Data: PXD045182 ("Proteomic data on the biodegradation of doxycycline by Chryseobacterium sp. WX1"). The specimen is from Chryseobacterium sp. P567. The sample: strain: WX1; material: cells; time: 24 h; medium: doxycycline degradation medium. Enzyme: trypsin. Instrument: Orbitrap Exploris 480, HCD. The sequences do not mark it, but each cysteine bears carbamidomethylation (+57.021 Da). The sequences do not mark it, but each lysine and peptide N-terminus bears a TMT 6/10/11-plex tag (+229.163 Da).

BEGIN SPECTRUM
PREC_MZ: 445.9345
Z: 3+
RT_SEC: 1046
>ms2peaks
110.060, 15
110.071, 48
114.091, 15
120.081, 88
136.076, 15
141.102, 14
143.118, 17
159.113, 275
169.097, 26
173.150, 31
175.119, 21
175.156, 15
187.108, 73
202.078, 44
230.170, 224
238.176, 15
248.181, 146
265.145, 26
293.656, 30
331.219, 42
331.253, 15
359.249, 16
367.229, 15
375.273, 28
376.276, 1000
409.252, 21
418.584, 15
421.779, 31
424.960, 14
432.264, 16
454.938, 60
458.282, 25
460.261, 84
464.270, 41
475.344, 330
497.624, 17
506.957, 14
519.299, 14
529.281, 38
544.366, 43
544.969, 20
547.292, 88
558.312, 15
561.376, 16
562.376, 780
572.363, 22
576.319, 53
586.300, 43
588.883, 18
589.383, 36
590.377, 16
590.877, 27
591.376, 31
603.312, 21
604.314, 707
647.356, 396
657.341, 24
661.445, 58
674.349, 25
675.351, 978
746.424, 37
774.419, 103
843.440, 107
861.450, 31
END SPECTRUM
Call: TESGAVSVK
Estimated probability: 99%
Modifications: only the fixed ones
Formula: C52[13C]8H104N12[15N]2O19
Monoisotopic mass: 1334.7811 Da
Matched intensity: 84%
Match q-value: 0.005
Residues whose order the peaks leave open: none
What each peak is: int(VS-CO) 159.11; int(VS-H2O) 169.10; int(VS) 187.11; whole tag 230.17; y2^2 238.18; b1 331.22; y1-NH3 359.25; y1 376.28; a2 432.26; b2 460.26; y2 475.34; a3 519.30; b3-H2O 529.28; y3-H2O 544.37; b3 547.29; y3 562.38; a4 576.32; b4-H2O 586.30; b4 604.31; a5 647.36; b5-H2O 657.34; y4 661.45; b5 675.35; a6 746.42; b6 774.42; b7-H2O 843.44; b7 861.45